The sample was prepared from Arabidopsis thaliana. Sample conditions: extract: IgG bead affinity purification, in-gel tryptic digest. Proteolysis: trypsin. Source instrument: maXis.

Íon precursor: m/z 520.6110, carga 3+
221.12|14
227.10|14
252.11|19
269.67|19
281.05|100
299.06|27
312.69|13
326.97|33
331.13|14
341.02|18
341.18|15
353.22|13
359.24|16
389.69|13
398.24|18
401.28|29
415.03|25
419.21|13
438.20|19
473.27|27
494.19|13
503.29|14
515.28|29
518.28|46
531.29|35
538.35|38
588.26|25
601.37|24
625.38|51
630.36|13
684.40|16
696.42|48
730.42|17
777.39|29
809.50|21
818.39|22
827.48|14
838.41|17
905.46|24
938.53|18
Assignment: YSQDKEIASHIIR [confident]
Modifications: none
Chemical formula: C68H110N20O22
Precursor error: +0.5 ppm
Matched intensity: 24%
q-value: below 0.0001
Measured neutral mass: 1558.811 Da
Order not shown by the fragments: Y1-D4, I11-R13
Assigned peaks:
  625.38 y5
  696.42 y6
  538.35 y4
  401.28 y3
  809.50 y7
  269.67 y4++
  938.53 y8
  494.19 b4